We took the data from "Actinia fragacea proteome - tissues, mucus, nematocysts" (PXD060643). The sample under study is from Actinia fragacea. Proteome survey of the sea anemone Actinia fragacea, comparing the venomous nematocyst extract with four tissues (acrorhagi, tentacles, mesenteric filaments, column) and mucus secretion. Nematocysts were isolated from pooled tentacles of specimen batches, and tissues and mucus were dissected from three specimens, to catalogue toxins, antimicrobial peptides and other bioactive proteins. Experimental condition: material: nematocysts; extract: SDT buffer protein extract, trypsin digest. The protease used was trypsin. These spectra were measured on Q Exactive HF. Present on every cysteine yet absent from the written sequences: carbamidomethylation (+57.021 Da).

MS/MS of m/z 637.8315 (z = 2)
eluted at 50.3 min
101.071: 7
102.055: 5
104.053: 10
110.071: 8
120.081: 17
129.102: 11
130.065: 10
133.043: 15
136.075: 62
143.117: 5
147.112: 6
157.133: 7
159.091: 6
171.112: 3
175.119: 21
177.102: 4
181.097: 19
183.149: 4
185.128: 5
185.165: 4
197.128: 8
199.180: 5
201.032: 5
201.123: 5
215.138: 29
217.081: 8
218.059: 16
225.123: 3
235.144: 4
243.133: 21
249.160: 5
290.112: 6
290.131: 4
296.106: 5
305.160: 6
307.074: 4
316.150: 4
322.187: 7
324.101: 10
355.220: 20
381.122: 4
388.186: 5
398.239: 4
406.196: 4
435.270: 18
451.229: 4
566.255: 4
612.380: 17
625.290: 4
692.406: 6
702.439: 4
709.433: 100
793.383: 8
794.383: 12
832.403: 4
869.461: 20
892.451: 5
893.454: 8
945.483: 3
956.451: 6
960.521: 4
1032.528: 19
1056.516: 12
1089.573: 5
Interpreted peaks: y1 +R = 175.12, y5 = 612.38, y6 +P = 709.43, y6++ = 355.22, y7 +C = 869.46, y8 +Y = 1032.53, b2 +EI = 243.13, b3 +Y = 406.20, y6-NH3 = 692.41, b2-H2O = 225.12, b3-H2O = 388.19, a1 = 102.06, a2 = 215.14, int. YC-CO = 296.11, int. YC = 324.10, imm. C(cam) = 133.04, imm. Y = 136.08
Candidate: EIYCPPINIR
Confidence in the match: 0.99
Modifications: only the fixed ones | Mass error: -0.3 ppm | Share of listed intensity explained: 53% | Backbone bonds with an ion: 5 of 9 | Protein: Myoferlin-like (LOC116304566, A0A6P8ISL3) | Location: 1331-1340 | Observed mass: 1273.648 Da